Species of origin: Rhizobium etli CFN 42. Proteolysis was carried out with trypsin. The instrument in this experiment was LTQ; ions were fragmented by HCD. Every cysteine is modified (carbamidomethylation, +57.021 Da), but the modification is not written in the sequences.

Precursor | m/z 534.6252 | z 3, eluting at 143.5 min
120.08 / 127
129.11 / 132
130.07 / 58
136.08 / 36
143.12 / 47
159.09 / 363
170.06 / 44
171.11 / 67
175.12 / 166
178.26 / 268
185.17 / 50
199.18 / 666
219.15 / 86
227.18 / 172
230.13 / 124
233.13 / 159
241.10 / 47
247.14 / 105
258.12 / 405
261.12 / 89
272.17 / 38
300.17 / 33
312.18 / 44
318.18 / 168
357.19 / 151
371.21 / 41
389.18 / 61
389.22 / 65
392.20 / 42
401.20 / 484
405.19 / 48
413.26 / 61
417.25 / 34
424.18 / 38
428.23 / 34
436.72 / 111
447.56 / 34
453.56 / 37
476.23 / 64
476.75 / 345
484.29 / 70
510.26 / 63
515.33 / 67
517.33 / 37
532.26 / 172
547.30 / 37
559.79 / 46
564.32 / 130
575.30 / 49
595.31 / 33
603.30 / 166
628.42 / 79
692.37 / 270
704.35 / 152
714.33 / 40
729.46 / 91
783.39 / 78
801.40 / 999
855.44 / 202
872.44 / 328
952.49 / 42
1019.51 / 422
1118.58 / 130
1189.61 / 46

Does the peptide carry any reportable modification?
No, nothing to report.

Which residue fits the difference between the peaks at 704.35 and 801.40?
Between the peaks lies a gap of 97.05, matching proline (P), for which the residue mass is 97.05.

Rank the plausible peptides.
{"LIWAVFAPTAGYHR": "confident, 99%"}

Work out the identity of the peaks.
175.12 [y1], 312.18 [y2], 532.26 [y4], 603.30 [y5], 704.35 [y6], 801.40 [y7], 401.20 [y7^2], 872.44 [y8], 436.72 [y8^2], 1019.51 [y9], 510.26 [y9^2], 1118.58 [y10], 559.79 [y10^2], 1189.61 [y11], 595.31 [y11^2], 227.18 [b2], 413.26 [b3], 484.29 [b4], 258.12 [y4-NH3^2], 783.39 [y7-H2O], 392.20 [y7-H2O^2], 199.18 [a2], 143.12 [internal AV-CO], 171.11 [internal AV], 219.15 [internal VF-CO], 247.14 [internal VF], 300.17 [internal IW], 318.18 [internal AVF], 357.19 [internal WAV], 371.21 [internal IWA], 389.22 [internal AVFA], 120.08 [F immonium], 136.08 [Y immonium], 159.09 [W immonium]

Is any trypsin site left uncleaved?
There are none.

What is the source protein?
Hypothetical conserved protein (RHE_PB00014, Q2K1U0), residues 99 to 112.

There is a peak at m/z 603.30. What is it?
m/z 603.30, ion y5, the last 5 residues (AGYHR), charge 1+.